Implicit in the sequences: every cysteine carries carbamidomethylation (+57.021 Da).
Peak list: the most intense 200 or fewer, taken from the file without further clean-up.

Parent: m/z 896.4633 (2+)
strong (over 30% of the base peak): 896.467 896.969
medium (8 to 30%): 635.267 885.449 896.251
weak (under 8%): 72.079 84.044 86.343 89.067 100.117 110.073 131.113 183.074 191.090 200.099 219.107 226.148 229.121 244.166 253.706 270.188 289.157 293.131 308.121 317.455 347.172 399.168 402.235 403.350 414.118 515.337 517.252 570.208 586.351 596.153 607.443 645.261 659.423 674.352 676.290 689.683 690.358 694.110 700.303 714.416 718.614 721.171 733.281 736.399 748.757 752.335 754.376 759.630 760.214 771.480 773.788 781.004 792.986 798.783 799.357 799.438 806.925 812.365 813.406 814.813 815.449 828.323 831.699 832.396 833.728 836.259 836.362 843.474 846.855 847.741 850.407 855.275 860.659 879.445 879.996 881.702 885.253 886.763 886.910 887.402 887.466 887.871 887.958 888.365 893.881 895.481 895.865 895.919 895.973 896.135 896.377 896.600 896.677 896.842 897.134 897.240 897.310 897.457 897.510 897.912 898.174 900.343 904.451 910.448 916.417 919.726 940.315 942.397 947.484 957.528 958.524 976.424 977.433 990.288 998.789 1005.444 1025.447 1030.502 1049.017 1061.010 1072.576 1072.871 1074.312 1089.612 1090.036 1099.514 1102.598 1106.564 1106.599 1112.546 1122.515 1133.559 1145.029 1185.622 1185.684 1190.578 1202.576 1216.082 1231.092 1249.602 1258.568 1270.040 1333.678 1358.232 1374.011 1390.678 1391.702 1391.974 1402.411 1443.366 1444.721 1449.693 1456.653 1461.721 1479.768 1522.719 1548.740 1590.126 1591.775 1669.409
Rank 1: LRPTLFDVFGEDASPK [probable, 90%]
PTMs: none
Formula: C82H126N20O25
Calculated mass: 1790.9203 Da
Error: -4.6 ppm
Bond coverage: 6 of 15
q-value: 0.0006
Source protein: Peptidase C14 caspase domain-containing protein (L484_019225, W9QR00)
Protein positions: 255-270
Measured neutral mass: 1790.912 Da
Residues the ladder does not order: L1-R2, P3-D7, V8-E11, P15-K16
Peak assignments: 244.166 y2, 402.235 y4, 517.252 y5, 1522.719 y14, 270.188 b2, 843.474 b7, 1390.678 b12, 1461.721 b13, 1548.740 b14, 1072.576 b9-NH3, 72.079 V immonium, 84.044 E-H2O immonium

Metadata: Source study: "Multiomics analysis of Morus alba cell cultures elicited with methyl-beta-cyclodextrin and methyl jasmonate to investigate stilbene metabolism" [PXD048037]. Sample from Morus alba. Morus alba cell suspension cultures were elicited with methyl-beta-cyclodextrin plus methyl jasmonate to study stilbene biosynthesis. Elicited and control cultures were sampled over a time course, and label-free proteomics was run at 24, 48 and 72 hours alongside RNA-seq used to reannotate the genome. The digest was prepared with trypsin. Data were collected with CID fragmentation on 6550 iFunnel Q-TOF LC/MS.